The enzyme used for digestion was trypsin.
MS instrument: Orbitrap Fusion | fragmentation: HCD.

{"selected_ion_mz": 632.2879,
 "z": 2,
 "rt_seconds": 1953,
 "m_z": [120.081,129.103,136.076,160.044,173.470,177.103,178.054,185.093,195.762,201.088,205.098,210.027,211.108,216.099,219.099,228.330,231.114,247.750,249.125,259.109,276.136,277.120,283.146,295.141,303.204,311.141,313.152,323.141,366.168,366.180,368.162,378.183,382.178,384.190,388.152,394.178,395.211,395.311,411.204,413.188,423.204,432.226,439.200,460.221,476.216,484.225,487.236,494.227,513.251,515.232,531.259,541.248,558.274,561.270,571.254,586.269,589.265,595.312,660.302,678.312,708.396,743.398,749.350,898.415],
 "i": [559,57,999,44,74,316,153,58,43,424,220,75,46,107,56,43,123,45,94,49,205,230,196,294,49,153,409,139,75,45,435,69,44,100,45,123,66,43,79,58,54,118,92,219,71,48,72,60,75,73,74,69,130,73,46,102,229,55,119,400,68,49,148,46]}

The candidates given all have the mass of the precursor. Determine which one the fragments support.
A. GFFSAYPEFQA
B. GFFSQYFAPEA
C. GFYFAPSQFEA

C, sequence GFYFAPSQFEA. The number of matched b and y ions is 3 for A, 3 for B and 10 for C.

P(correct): 99%
Assignments: 219.099: y2, 366.168: y3, 494.227: y4, 678.312: y6, 749.350: y7, 205.098: b2, 368.162: b3, 515.232: b4, 586.269: b5, 898.415: b8, 201.088: y2-H2O, 476.216: y4-H2O, 660.302: y6-H2O, 177.103: a2, 487.236: a4, 558.274: a5, 185.093: int(PS), 216.099: int(SQ), 249.125: int(FE-CO), 259.109: int(FE-H2O), 276.136: int(QF), 277.120: int(FE), 283.146: int(FY-CO), 295.141: int(PSQ-H2O), 311.141: int(FY), 313.152: int(PSQ), 382.178: int(YFA), 384.190: int(APSQ), 460.221: int(PSQF), 589.265: int(PSQFE), 120.081: immonium F, 136.076: immonium Y